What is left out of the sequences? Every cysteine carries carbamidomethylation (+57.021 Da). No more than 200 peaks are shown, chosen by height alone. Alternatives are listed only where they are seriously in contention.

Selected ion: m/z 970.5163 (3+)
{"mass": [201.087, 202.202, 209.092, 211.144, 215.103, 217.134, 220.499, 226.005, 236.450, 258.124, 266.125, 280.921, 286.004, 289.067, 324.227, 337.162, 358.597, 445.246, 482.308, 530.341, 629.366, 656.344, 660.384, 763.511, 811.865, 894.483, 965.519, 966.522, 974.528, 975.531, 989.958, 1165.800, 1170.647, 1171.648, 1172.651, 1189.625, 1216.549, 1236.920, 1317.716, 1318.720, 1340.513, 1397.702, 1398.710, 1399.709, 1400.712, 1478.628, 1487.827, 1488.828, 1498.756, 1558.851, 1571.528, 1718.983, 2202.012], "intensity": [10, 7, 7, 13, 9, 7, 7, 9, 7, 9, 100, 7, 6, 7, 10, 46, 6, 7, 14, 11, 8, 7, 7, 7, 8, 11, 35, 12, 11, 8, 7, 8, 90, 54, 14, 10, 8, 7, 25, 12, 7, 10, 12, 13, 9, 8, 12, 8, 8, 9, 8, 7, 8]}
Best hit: GHAAPILYAAWAEAGLFPVSELDNLRK - 90%
Mods: none
Elemental formula: C135H205N35O37
Mass error: +1.2 ppm
Share of listed intensity explained: 67%
Backbone bonds with an ion: 11 of 26
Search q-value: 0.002
Measured neutral mass: 2908.527 Da
Cleavage: one end was not made by the enzyme
Residues the ladder does not order: G1-A3, P5-L7, Y8-A9, W11-E13, G15-L16, P18-V19, S20-D23, N24-K27
Ions assigned: 530.341: y4 | 974.528: y8 | 1170.647: y10 | 1317.716: y11 | 1487.827: y13 | 1558.851: y14 | 266.125: b3 | 337.162: b4 | 660.384: b7 | 894.483: b9 | 965.519: b10 | 201.087: AE internal | 211.144: PI internal | 258.124: AW internal | 324.227: PIL internal | 629.366: PILYAA internal | 966.522: b10 iso1 | 975.531: y8 iso1 | 1171.648: y10 iso1 | 1172.651: y10 iso2 | 1318.720: y11 iso1 | 1488.828: y13 iso1

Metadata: enzyme=trypsin. Instrument | Q Exactive.